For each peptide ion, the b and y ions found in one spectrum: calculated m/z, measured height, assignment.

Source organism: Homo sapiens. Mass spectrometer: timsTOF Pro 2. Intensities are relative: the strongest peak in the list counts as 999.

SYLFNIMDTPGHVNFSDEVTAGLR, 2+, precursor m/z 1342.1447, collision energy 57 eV
517.309	518	y5+
616.378	621	y6+
625.298	999	b5+
745.420	777	y7+
984.450	296	b8+
1208.591	170	y11+
1376.630	392	b12+
1598.792	592	y15+

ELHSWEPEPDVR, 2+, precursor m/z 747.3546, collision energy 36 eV
380.193	967	b3+
467.225	516	b4+
486.267	489	y4+
653.304	360	b5+
712.362	999	y6+
782.347	478	b6+
841.405	290	y7+
1008.442	333	b8+
1027.484	876	y8+
1114.516	612	y9+
1220.522	220	b10+
1251.575	392	y10+

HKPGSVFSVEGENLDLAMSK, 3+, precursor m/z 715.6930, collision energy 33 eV
507.267	650	b5+
606.336	999	b6+
664.333	951	y6+
777.417	718	y7+
798.886	553	b15++
890.947	747	b17++
1068.547	951	b10+
1077.525	669	y10+
1206.567	844	y11+

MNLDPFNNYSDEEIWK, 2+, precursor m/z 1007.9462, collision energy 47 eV
333.192	418	y2+
359.175	870	b3+
446.276	696	y3+
474.202	432	b4+
575.319	159	y4+
704.361	398	y5+
718.323	875	b6+
819.388	358	y6+
832.366	591	b7+
906.420	999	y7+
1541.691	263	y12+

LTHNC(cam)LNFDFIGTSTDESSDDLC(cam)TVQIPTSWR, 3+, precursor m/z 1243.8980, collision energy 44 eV
448.230	305	y3+
626.271	289	b5+
631.785	261	b10++
646.331	999	y5+
716.838	570	b12++
739.356	329	b6+
759.415	481	y6+
810.877	321	b14++
853.398	253	b7+
882.915	333	y15++
887.473	333	y7+
1000.467	213	b8+
1026.952	309	b18++
1087.589	249	y9+
1115.494	233	b9+
1149.513	618	y20++
1242.037	321	b22++
1262.562	301	b10+
1308.100	241	y23++
1372.576	409	b24++
1375.646	213	b11+
1475.731	253	y12+
1496.169	285	y26++
1533.715	84	b13+
1542.682	385	b27++

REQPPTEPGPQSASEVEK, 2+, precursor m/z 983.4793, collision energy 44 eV
375.224	999	y3+
591.298	533	y5+
709.363	618	b6+
838.405	878	b7+
974.479	502	y9+
992.480	375	b9+
1304.623	127	b12+

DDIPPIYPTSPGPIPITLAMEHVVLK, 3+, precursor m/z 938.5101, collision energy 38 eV
344.145	601	b3+
428.241	316	y7++
441.198	438	b4+
651.335	617	b6+
675.894	612	y12++
724.435	347	y6+
814.398	999	b7+
855.476	525	y7+
858.000	535	y16++
911.451	372	b8+
926.513	479	y8+
1000.566	877	y19++
1082.098	413	y20++
1140.645	377	y10+
1235.693	500	y23++
1253.729	301	y11+
1350.781	459	y12+
1673.879	280	b16+

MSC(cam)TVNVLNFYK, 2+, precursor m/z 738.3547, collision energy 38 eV
310.176	353	y2+
379.110	550	b3+
480.158	338	b4+
571.287	999	y4+
684.372	842	y5+
783.440	605	y6+
897.483	802	y7+
905.422	237	b8+
996.551	842	y8+
1097.599	348	y9+

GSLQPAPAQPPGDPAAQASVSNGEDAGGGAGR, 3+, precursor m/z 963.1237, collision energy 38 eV
474.242	549	y6+
554.293	602	b6+
660.306	457	y8+
789.349	503	y9+
846.370	509	y10+
850.442	609	b9+
947.495	503	b10+
960.413	218	y11+
1019.465	999	y23++
1047.445	126	y12+
1167.539	463	y26++
1233.545	661	y14+
1574.715	331	y18+

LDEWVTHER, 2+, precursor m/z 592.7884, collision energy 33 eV
441.220	655	y3+
542.268	580	y4+
641.337	999	y5+
827.416	462	y6+
956.458	827	y7+
1071.485	730	y8+

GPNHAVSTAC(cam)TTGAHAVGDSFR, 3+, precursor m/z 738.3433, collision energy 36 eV
409.219	620	y3+
477.220	758	b5+
581.268	529	y5+
680.336	536	y6+
731.828	137	b15++
751.373	633	y7+
767.347	646	b16++
819.370	268	y16++
888.432	261	y8+
904.423	431	y18++
946.421	685	b20++
972.953	600	y19++
1016.491	999	y10+
1218.586	235	y12+
1378.617	235	y13+

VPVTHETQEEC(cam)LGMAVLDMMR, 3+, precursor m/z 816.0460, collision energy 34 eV
306.159	299	y2+
437.200	977	y3+
552.227	620	y4+
655.788	999	b11++
665.311	591	y5+
740.840	270	b13++
764.379	817	y6+
764.394	168	b7+
806.361	875	b14++
835.416	510	y7+
892.452	737	b8+
966.457	423	y8+
1023.478	408	y9+
1025.447	160	y17++

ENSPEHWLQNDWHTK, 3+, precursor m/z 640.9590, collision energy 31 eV
244.093	637	b2+
385.219	737	y3+
571.299	818	y4+
682.828	712	y10++
686.326	656	y5+
694.279	456	b6+
747.350	756	y11++
795.876	856	y12++
800.369	543	y6+
839.392	999	y13++
880.358	568	b7+
928.427	768	y7+
1041.511	450	y8+